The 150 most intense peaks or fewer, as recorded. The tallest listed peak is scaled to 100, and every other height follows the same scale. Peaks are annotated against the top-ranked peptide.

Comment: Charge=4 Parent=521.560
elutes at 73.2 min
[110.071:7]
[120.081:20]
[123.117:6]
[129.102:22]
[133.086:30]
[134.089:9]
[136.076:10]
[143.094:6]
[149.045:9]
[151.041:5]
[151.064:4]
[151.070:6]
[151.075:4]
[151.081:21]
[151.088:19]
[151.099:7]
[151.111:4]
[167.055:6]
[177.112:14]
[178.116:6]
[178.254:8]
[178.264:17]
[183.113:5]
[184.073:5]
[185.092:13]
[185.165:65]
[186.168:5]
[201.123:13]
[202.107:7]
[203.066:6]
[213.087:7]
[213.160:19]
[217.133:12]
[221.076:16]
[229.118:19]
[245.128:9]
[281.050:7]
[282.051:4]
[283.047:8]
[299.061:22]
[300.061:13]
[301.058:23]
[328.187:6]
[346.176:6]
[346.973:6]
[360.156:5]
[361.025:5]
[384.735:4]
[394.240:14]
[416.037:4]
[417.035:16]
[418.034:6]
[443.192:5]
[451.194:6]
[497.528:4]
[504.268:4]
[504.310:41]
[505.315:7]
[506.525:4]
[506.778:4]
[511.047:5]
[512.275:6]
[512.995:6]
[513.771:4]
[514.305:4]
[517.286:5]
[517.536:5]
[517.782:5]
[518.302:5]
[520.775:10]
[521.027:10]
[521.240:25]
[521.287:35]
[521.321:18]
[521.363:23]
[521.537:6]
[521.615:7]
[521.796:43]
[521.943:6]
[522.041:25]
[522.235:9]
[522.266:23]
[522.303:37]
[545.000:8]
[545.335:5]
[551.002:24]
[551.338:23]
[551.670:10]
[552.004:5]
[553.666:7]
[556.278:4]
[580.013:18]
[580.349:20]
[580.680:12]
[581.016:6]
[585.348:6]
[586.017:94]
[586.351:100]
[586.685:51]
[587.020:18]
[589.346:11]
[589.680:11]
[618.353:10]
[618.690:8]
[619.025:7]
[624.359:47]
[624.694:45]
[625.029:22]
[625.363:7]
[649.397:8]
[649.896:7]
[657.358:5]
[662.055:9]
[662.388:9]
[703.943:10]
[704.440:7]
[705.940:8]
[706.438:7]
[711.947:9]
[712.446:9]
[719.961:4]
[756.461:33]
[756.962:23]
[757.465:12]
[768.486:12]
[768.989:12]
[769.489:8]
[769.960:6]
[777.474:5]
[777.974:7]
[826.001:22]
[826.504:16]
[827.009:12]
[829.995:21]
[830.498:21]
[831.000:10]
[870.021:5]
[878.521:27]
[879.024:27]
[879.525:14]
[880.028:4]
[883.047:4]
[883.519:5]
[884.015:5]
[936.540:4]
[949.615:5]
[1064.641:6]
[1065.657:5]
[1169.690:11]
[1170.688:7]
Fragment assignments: [(221.076, "y2"), (1169.690, "y10"), (585.348, "y10^2"), (649.397, "y11^2"), (705.940, "y12^2"), (756.461, "y13^2"), (829.995, "y14^2"), (553.666, "y14^3"), (878.521, "y15^2"), (586.017, "y15^3"), (624.359, "y16^3"), (662.055, "y17^3"), (213.160, "b2"), (328.187, "b3"), (203.066, "y2-H2O"), (185.165, "a2"), (346.176, "int PFT"), (360.156, "int DPF"), (120.081, "immonium F"), (186.168, "a2 isotope"), (586.351, "y15^3 isotope"), (586.685, "y15^3 2nd isotope"), (587.020, "y15^3 3rd isotope"), (624.694, "y16^3 isotope"), (625.029, "y16^3 2nd isotope"), (625.363, "y16^3 3rd isotope"), (649.896, "y11^2 isotope"), (662.388, "y17^3 isotope"), (706.438, "y12^2 isotope"), (756.962, "y13^2 isotope"), (757.465, "y13^2 2nd isotope"), (830.498, "y14^2 isotope"), (831.000, "y14^2 2nd isotope"), (879.024, "y15^2 isotope"), (879.525, "y15^2 2nd isotope"), (880.028, "y15^2 3rd isotope"), (1170.688, "y10 isotope")]
Top hit: VLDPFTIKPLDRKLILDS (99%)
Elemental formula: C97H163N23O27
Calculated mass: 2082.2089 Da
Explained intensity: 40%
Order taken from the database: P9-L16, D17-S18

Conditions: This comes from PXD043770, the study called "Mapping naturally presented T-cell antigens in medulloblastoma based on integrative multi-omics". Sample origin: Homo sapiens. Sample details: material: brain tumor tissue; clinical group: medulloblastoma; extract: HLA class II immunoprecipitation (Tü39 and L243). Take into account that no protease digestion was applied to these peptides. Acquired on Orbitrap Fusion Lumos with HCD.